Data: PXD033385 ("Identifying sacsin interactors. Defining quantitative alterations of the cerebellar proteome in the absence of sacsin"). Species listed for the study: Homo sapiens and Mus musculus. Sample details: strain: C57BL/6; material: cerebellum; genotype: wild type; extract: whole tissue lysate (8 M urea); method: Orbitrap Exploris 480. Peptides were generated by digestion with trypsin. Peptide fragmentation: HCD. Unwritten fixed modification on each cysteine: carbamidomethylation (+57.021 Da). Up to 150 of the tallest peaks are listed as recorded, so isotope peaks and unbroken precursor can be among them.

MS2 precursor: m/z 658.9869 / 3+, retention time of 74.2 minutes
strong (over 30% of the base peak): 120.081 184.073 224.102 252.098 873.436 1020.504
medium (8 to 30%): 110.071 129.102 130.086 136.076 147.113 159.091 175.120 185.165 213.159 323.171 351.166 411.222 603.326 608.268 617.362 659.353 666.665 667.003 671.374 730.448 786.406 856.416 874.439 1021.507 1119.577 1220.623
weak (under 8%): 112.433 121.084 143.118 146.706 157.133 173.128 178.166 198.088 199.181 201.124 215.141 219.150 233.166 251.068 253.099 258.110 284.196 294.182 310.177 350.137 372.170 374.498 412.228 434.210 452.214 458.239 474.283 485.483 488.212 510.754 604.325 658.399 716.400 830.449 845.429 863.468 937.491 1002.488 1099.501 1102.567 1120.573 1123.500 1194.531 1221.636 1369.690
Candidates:
- N[Ammonia-loss]GPVEGAFTVFSDFLTYK, 70%
Neutral mass: 1973.939 Da
Annotation: 120.081 immonium F; 121.084 immonium F isotope; 129.102 y1-18; 130.086 y1-17; 136.076 immonium Y; 147.113 y1; 173.128 int(TV-28); 201.124 int(TV); 215.141 int(LT); 224.102 a3; 252.098 b3; 253.099 b3 isotope; 258.110 int(EGA); 310.177 y2; 323.171 a4; 350.137 int(FSD); 351.166 b4; 411.222 y3; 412.228 y3 isotope; 510.754 y8^2+; 608.268 b7; 671.374 y5; 786.406 y6; 856.416 y7-17; 873.436 y7; 874.439 y7 isotope; 1002.488 y8-18; 1020.504 y8; 1021.507 y8 isotope; 1119.577 y9; 1120.573 y9 isotope; 1220.623 y10; 1221.636 y10 isotope